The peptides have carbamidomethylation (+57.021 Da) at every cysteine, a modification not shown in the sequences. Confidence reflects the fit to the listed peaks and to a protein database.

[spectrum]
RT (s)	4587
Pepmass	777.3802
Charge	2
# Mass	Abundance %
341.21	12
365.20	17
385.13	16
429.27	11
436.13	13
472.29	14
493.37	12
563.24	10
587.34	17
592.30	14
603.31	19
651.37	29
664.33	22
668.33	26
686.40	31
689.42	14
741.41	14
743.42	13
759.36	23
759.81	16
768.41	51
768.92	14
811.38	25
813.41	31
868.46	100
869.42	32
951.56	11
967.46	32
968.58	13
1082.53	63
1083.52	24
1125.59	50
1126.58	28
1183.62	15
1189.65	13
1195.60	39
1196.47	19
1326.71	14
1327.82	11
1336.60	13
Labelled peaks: 365.20 [y3], 436.13 [y4], 493.37 [y5], 651.37 [y7], 811.38 [y8], 868.46 [y9], 967.46 [y10], 1082.53 [y11], 1195.60 [y12], 472.29 [b5], 587.34 [b6], 686.40 [b7], 743.42 [b8], 1189.65 [b13], 1336.60 [b14], 689.42 [y14-H2O^2], 341.21 [b4-H2O], 668.33 [b7-H2O], 768.41 [parent-H2O^2], 869.42 [y9 M+1], 968.58 [y10 M+1], 1083.52 [y11 M+1], 1196.47 [y12 M+1]
Peptide call: ASTVLDVGCGTGAFAK
Reliability: 99%
PTMs: only the fixed ones | Chemical formula: C66H108N18O23S | Theoretical neutral mass: 1552.7555 Da | Precursor mass error: -6.2 ppm | Matched intensity: 66% | Bonds covered: 10 of 15 | Species: Prymnesium parvum | Neutral mass: 1552.746 Da | Residues whose order the peaks leave open: A1-V4, G10-T11, A15-K16

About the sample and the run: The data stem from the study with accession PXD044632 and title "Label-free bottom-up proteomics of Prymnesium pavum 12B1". Origin (species): Prymnesium parvum. Conditions of this sample: strain: 12B1; material: lyophilized cell pellet; extract: tryptic peptides (urea/SDS lysate). The proteins underwent trypsin digestion. The peptide ions were fragmented by CID; the mass spectrometer was Orbitrap Fusion. Low-resolution MS/MS; allow 0.5 m/z on fragment masses.